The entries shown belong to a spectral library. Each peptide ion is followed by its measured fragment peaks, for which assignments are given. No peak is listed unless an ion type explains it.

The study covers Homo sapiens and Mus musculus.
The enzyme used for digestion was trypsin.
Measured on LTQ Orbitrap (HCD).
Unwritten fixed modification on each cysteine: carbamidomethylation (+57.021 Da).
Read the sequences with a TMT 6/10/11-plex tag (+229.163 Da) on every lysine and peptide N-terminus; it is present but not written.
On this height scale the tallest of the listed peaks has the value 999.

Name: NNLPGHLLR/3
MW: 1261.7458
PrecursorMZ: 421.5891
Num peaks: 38
110.071 306 H immonium
112.087 11 R-NH3 immonium
155.082 15 PG internal
158.093 42 y1-NH3
167.093 36 GH-CO internal
175.119 252 y1
195.088 165 GH internal
199.181 41 LL-CO internal
223.155 69 HL-CO internal
227.176 23 LL internal
230.171 145 whole tag
251.151 82 HL internal
269.677 80 y4++
271.177 41 y2-NH3
288.203 92 y2
292.141 176 PGH internal
298.188 19 y5++
308.172 128 GHL internal
316.219 88 a1
344.214 565 b1
346.714 15 y6++
384.261 28 y3-NH3
401.287 167 y3
405.225 87 LPGH internal
430.263 495 a2
441.231 32 b2-NH3
458.258 999 b2
518.309 32 PGHLL internal
521.320 19 y4-NH3
538.347 66 y4
543.347 119 a3
571.342 107 b3
578.342 16 y5-NH3
595.369 183 y5
668.395 11 b4
675.396 26 y6-NH3
692.421 235 y6
725.416 35 b5
Confidence: confident

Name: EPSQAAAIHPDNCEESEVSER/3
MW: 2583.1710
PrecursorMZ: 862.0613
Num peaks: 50
110.071 999 H immonium
158.092 64 y1-NH3
175.119 382 y1
185.092 78 PS internal
213.087 127 PD internal
217.081 78 ES internal
230.170 376 whole tag
235.118 114 HP internal
275.080 43 NC internal
295.140 58 PSQ-H2O internal
304.161 51 y2
313.150 111 PSQ internal
327.130 118 PDN internal
331.218 269 a1
359.212 553 b1
374.166 69 y3-NH3
384.187 86 PSQA internal
391.193 117 y3
455.224 74 PSQAA internal
456.265 52 b2
487.160 45 PDNC internal
490.261 182 y4
525.286 99 b3-H2O
526.261 99 PSQAAA internal
543.297 101 b3
616.201 45 PDNCE internal
619.303 46 y5
643.360 95 a4
671.355 450 b4
706.335 180 y6
714.397 90 a5
742.392 490 b5
785.434 109 a6
813.429 707 b6
835.377 134 y7
856.470 172 a7
884.466 859 b7
964.420 68 y8
969.553 70 a8
970.557 72 a8 M+1
997.549 212 b8
1124.449 63 y9
1221.469 66 y10-NH3
1222.470 82 y10-NH3 M+1
1238.491 187 y10
1239.494 267 y10 M+1
1353.516 87 y11
1354.521 129 y11 M+1
1433.557 61 y12-NH3
1450.570 225 y12
Confidence: confident

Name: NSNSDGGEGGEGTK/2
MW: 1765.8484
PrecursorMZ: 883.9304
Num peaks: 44
187.071 30 GE internal
202.082 24 SN internal
230.171 999 whole tag
244.093 35 GGE internal
316.219 129 a1
344.215 328 b1
376.277 254 y1
403.252 139 a2
431.247 153 b2
477.326 89 y2
517.295 82 a3
534.347 302 y3
545.291 167 b3
604.328 81 a4
632.323 78 b4
645.380 28 y4-H2O
663.390 63 y4
720.412 83 y5
729.340 35 b5-H2O
730.324 89 b5-NH3
747.350 457 b5
777.433 211 y6
804.372 72 b6
833.398 33 a7
844.370 23 b7-NH3
861.393 88 b7
874.929 22 p-H2O++
875.420 38 p-NH3++
888.466 24 y7-H2O
906.476 42 y7
962.440 79 a8
963.497 49 y8
973.410 22 b8-NH3
990.436 97 b8
1002.509 38 y9-H2O
1020.519 244 y9
1047.457 50 b9
1104.479 48 b10
1135.546 38 y10
1205.526 38 a11
1222.577 39 y11
1233.520 50 b11
1290.542 22 b12
1423.652 26 y13
Confidence: confident

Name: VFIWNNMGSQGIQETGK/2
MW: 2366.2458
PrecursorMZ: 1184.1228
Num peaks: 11
120.081 81 F immonium
230.170 965 whole tag
301.243 93 a1
329.238 227 b1
376.275 460 y1
433.296 999 y2
476.307 253 b2
534.343 92 y3
589.390 150 b3
663.381 62 y4
1003.557 75 b6
Confidence: confident